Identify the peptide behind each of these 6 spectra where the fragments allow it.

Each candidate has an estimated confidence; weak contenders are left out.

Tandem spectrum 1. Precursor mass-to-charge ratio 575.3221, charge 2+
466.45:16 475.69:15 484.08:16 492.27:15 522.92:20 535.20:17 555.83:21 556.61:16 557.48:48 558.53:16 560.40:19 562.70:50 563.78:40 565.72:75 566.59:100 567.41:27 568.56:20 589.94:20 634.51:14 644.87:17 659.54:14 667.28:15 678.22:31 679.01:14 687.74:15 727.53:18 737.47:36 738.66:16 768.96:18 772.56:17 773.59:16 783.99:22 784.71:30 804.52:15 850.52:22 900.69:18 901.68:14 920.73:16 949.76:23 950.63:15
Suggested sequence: not identified
Observed mass: 1148.630 Da

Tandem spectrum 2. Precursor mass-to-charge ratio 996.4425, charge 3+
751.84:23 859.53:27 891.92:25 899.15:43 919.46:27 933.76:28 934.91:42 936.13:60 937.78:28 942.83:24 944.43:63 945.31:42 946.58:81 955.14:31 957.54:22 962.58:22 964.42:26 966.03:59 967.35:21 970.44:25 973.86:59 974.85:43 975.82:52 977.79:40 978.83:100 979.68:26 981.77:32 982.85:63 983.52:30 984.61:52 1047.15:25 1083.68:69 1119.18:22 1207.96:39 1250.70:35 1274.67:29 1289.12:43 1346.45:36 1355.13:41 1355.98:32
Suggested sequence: unidentified
Observed mass: 2986.306 Da

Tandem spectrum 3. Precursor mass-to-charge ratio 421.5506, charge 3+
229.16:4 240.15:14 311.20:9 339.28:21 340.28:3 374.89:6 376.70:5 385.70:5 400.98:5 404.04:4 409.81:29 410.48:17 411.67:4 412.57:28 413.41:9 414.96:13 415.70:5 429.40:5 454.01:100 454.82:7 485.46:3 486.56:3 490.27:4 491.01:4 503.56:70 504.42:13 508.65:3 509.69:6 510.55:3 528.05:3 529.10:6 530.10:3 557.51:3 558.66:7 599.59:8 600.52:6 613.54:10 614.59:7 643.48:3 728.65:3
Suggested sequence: unidentified
Observed mass: 1261.630 Da

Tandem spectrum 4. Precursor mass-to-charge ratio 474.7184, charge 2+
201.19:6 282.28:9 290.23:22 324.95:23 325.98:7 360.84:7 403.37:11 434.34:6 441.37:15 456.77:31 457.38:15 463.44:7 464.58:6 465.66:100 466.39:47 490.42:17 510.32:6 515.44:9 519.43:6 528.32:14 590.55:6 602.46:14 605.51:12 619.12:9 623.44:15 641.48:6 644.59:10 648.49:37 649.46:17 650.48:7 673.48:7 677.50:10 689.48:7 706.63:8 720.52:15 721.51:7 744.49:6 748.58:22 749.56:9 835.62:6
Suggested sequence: EVDDSIDR
P(correct): 0.85
Calculated monoisotopic mass: 947.4196 Da
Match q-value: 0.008
Observed mass: 947.422 Da
Ions assigned:
parent-H2O^2+	465.66
y2	290.23
y4	490.42
y6	720.52
b4-H2O	441.37
b5-H2O	528.32
y5	605.51
y3	403.37
y6 M+1	721.51
y6^2+	360.84
b6-H2O	641.48
a2	201.19

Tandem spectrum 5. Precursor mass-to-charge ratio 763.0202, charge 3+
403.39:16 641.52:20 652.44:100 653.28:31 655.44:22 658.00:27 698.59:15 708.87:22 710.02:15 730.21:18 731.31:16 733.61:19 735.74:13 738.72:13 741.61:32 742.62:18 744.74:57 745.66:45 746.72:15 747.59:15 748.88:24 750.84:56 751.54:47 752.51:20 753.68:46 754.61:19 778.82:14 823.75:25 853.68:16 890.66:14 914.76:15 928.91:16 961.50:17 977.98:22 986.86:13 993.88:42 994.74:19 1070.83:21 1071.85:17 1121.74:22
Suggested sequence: none found
Observed mass: 2286.039 Da

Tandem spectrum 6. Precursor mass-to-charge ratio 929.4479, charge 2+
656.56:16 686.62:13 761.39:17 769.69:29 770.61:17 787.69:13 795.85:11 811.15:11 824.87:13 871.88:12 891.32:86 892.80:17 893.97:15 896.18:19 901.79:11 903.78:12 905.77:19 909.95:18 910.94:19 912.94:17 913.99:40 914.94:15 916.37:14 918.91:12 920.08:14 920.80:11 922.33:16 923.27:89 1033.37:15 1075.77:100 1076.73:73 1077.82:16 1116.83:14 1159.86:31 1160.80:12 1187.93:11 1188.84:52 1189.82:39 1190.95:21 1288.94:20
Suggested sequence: unknown
Observed mass: 1856.881 Da

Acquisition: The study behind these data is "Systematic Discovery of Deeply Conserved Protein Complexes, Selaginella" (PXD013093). The sample was taken from Selaginella moellendorffii. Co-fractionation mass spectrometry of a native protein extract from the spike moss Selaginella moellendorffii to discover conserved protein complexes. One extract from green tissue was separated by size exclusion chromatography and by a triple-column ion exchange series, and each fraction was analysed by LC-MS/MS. The digest was prepared with trypsin. What were the spectra measured on? Orbitrap Fusion Lumos. Expect fragment mass errors of up to 0.5 m/z.